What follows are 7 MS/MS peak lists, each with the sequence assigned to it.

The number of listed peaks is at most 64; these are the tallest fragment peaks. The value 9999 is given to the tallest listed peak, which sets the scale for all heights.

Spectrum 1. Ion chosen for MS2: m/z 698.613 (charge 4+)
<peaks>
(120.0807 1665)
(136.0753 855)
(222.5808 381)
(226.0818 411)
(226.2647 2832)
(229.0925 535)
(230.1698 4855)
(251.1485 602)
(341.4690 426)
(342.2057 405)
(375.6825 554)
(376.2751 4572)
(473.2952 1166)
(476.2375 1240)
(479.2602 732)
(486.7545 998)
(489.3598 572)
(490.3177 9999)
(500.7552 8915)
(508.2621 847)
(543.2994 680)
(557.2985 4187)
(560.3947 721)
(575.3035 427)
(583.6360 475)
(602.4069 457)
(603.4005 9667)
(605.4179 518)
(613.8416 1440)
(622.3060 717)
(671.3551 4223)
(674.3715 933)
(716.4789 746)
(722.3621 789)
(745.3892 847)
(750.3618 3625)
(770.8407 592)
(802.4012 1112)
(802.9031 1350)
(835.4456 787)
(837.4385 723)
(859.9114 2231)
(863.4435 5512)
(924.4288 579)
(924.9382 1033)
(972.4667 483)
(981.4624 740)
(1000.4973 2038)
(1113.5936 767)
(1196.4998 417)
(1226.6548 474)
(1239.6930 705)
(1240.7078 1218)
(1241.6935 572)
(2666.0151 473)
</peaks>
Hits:
* [+229.1629]-YDNQIHIIDFDDENNIINK[+229.1629] - almost certain, 99%
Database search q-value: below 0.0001 | Measured neutral mass: 2790.423 Da
Fragment assignments: F immonium 120.0807, Y immonium 136.0753, int. NN 229.0925, intact tag 230.1698, int. IH 251.1485, y1 376.2751, y2-NH3 473.2952, int. HIID 479.2602, y2 490.3177, b6++ 500.7552, b2 508.2621, b7++ 557.2985, y3 603.4005, b8++ 613.8416, b3 622.3060, b9++ 671.3551, y4 716.4789, a4 722.3621, b4 750.3618, b11++ 802.4012, b11++ iso1 802.9031, a5 835.4456, b12++ 859.9114, b5 863.4435, b13++ 924.4288, b13++ iso1 924.9382, b14-H2O++ 972.4667, b14++ 981.4624, b6 1000.4973, b7 1113.5936, b8 1226.6548

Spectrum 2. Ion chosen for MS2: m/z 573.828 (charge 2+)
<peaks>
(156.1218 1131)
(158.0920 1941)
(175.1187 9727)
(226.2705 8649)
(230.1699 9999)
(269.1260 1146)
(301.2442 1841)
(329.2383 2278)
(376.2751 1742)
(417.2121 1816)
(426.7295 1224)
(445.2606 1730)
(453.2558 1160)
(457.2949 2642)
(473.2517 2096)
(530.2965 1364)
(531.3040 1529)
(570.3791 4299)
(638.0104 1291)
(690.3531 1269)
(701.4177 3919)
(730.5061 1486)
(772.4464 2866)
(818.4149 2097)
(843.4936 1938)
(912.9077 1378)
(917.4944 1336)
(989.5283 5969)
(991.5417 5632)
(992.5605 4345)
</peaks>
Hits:
* [+229.1629]-VQLMAAER - almost certain, 99%
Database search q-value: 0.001 | Measured neutral mass: 1145.641 Da
Fragment assignments: y1-NH3 158.0920, y1 175.1187, intact tag 230.1699, a1 301.2442, b1 329.2383, b2 457.2949, b3 570.3791, y6 690.3531, b4 701.4177, b5 772.4464, y7 818.4149, b6 843.4936

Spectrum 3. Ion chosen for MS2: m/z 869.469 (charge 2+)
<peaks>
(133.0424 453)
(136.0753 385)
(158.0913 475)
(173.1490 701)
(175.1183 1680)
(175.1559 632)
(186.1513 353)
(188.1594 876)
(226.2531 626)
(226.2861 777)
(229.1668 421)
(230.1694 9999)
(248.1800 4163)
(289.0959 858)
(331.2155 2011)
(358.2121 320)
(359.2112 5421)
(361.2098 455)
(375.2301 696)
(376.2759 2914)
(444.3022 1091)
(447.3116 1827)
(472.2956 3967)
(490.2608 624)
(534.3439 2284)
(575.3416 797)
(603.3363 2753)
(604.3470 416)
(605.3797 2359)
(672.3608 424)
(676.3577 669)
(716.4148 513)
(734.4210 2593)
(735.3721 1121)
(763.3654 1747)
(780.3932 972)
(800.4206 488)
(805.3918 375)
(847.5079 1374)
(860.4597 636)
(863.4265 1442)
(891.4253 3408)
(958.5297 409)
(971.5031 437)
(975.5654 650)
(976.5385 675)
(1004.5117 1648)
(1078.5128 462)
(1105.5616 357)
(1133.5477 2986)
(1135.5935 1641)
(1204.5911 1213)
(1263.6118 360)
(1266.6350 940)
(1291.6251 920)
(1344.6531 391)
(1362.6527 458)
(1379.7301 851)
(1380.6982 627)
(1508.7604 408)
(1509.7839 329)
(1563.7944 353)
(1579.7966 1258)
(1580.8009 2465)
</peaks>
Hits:
* [+229.1629]-ELMC[+57.0215]QIEASAK[+229.1629] - almost certain, 99%
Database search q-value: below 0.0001 | Measured neutral mass: 1736.923 Da
Fragment assignments: C(cam) immonium 133.0424, intact tag 230.1694, int. C[+57.0215]Q 289.0959, a1 331.2155, b1 359.2112, y1 376.2759, a2 444.3022, y2 447.3116, b2 472.2956, y3 534.3439, a3 575.3416, b3 603.3363, y4 605.3797, y5-H2O 716.4148, y5 734.4210, a4 735.3721, b4 763.3654, y6 847.5079, precursor-H2O++ 860.4597, a5 863.4265, b5 891.4253, y7-NH3 958.5297, y7 975.5654, b6 1004.5117, a7 1105.5616, b7 1133.5477, y8 1135.5935, b8 1204.5911, y9 1266.6350, b9 1291.6251, b10-H2O 1344.6531, b10 1362.6527, y10 1379.7301

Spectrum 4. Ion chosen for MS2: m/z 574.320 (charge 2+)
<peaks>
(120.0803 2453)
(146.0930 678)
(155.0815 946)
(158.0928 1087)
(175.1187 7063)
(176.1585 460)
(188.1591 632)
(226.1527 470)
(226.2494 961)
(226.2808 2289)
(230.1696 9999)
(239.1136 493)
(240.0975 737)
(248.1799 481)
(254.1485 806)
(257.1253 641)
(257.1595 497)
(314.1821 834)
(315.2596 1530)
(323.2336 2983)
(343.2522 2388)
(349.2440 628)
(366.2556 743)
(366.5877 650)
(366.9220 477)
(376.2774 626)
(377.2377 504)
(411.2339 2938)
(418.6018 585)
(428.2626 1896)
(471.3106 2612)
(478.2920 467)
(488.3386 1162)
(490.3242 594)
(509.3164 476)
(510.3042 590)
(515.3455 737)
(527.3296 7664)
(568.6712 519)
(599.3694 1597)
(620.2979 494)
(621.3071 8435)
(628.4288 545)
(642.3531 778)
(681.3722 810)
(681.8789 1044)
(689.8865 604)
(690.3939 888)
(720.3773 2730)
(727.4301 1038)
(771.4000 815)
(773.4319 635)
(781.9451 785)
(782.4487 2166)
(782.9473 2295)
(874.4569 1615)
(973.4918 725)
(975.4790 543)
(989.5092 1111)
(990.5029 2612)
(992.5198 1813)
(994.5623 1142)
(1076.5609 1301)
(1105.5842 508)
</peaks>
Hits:
* [+229.1629]-FEDVPGVR - almost certain, 99%
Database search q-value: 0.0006 | Measured neutral mass: 1146.625 Da
Fragment assignments: F immonium 120.0803, int. PG 155.0815, y1-NH3 158.0928, y1 175.1187, intact tag 230.1696, int. VPG 254.1485, y2-NH3 257.1595, y3-NH3 314.1821, a1 349.2440, b1 377.2377, y4-NH3 411.2339, y4 428.2626, y5-NH3 510.3042, y5 527.3296, b3 621.3071, y6 642.3531, b4 720.3773, y7 771.4000, b6 874.4569

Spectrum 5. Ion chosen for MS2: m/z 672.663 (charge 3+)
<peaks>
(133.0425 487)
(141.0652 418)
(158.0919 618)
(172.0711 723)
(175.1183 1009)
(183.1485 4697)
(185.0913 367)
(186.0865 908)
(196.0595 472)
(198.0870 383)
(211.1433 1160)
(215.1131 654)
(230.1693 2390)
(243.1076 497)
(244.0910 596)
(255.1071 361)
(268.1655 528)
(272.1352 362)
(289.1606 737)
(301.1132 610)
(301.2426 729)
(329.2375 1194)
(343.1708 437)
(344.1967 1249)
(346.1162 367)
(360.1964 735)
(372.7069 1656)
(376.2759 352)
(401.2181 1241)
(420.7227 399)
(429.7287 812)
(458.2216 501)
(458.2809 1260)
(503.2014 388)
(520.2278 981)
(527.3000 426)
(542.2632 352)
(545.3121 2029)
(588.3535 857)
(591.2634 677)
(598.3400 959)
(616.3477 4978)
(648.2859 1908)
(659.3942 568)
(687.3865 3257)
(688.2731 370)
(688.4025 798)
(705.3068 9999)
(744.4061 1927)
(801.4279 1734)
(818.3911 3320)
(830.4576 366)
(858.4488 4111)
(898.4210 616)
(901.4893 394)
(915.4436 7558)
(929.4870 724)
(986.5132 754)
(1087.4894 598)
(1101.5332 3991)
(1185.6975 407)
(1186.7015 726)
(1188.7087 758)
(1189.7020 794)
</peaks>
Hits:
* [+229.1629]-VESAAGGGAGDPLGGAC[+57.0215]AGGR - almost certain, 99%
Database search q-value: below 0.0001 | Measured neutral mass: 2014.967 Da
Fragment assignments: C(cam) immonium 133.0425, y1-NH3 158.0919, int. GGG 172.0711, y1 175.1183, int. PL-CO 183.1485, int. AGG 186.0865, int. PL 211.1433, y2-NH3 215.1131, intact tag 230.1693, int. AGGG 243.1076, int. AGD 244.0910, int. PLG 268.1655, y3-NH3 272.1352, y3 289.1606, int. GAGD 301.1132, a1 301.2426, b1 329.2375, y4-NH3 343.1708, int. GGAC[+57.0215] 346.1162, y4 360.1964, y10++ 458.2216, b2 458.2809, y5-NH3 503.2014, y5 520.2278, b3-H2O 527.3000, b3 545.3121, a4 588.3535, y6 591.2634, b4-H2O 598.3400, b4 616.3477, y7 648.2859, a5 659.3942, b5 687.3865, y8 705.3068, b6 744.4061, b7 801.4279, y9 818.3911, a8 830.4576, b8 858.4488, y10-NH3 898.4210, a9 901.4893, y10 915.4436, b9 929.4870, b10 986.5132, y12 1087.4894, b11 1101.5332

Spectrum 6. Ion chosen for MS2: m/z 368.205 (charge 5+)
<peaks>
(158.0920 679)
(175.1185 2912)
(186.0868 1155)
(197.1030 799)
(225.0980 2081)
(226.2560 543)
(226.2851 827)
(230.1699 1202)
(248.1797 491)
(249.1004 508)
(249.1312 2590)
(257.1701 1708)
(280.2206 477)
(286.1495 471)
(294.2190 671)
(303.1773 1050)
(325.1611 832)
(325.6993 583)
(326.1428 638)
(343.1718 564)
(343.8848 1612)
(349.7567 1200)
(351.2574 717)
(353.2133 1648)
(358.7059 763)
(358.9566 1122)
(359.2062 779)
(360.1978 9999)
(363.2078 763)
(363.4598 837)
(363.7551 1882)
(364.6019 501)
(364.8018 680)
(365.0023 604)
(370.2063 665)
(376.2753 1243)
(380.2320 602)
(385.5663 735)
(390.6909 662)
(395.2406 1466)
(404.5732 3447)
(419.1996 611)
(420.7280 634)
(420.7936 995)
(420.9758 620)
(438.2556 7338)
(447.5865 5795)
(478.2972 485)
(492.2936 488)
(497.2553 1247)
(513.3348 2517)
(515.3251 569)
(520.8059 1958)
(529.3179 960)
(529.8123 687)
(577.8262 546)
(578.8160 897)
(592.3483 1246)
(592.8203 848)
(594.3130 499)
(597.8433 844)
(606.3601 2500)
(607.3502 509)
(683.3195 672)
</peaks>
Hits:
* [+229.1629]-K[+229.1629]RPC[+57.0215]GPGEHGQR - almost certain, 99%
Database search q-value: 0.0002 | Measured neutral mass: 1835.989 Da
Fragment assignments: y1-NH3 158.0920, y1 175.1185, int. GQ 186.0868, intact tag 230.1699, y4++ 249.1312, y2-NH3 286.1495, b1++ 294.2190, y2 303.1773, y3-NH3 343.1718, b5+++ 353.2133, y3 360.1978, b2-NH3++ 363.7551, precursor-H2O^5 364.6019, precursor-NH3^5 364.8018, precursor-NH3^5 iso1 365.0023, b6+++ 385.5663, y7++ 390.6909, b7+++ 404.5732, y8++ 419.1996, b3++ 420.7936, b8+++ 447.5865, b4-NH3++ 492.2936, y4 497.2553, b5-NH3++ 520.8059, b5++ 529.3179, b7-NH3++ 597.8433, b7++ 606.3601, y6 683.3195

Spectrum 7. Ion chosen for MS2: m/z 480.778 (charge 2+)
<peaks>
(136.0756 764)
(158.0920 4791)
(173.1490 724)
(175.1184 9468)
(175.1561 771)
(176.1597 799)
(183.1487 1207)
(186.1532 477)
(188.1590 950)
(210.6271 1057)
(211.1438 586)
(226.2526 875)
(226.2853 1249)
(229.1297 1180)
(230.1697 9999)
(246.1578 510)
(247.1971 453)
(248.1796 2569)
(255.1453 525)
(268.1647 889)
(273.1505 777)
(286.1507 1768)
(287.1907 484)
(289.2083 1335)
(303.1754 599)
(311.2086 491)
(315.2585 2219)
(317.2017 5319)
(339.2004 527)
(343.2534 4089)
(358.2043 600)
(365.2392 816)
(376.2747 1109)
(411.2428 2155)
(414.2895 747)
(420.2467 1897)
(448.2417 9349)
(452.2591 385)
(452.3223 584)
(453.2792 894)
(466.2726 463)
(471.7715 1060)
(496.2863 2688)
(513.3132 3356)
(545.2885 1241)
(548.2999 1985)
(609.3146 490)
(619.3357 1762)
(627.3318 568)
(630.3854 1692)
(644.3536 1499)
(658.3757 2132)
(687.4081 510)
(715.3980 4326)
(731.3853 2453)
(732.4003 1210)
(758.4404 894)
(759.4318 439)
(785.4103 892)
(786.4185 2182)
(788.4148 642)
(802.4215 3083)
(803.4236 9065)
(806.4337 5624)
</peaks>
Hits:
* [+229.1629]-SMPLGAR - almost certain, 98%
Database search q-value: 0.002 | Measured neutral mass: 959.541 Da
Fragment assignments: y1-NH3 158.0920, y1 175.1184, int. PL-CO 183.1487, int. PL 211.1438, y2-NH3 229.1297, intact tag 230.1697, y2 246.1578, int. PLG 268.1647, y3-NH3 286.1507, a1 289.2083, y3 303.1754, b1 317.2017, int. PLGA 339.2004, a2 420.2467, b2 448.2417, precursor-H2O++ 471.7715, y5-NH3 496.2863, y5 513.3132, b3 545.2885, y6-NH3 627.3318, a4 630.3854, y6 644.3536, b4 658.3757, a5 687.4081, b5 715.3980

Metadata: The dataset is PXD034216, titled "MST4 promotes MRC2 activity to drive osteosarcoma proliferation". Material from Homo sapiens was analysed. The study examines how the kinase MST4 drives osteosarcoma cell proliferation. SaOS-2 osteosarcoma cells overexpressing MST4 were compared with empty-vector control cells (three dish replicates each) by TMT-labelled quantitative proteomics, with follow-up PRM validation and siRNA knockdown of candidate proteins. Conditions of this sample: strain: SaOS-2; material: osteosarcoma cells; tmt mix: MST4 overexpression and empty vector control, three replicates each. Digestion was done with trypsin. Measured on Orbitrap Fusion (HCD).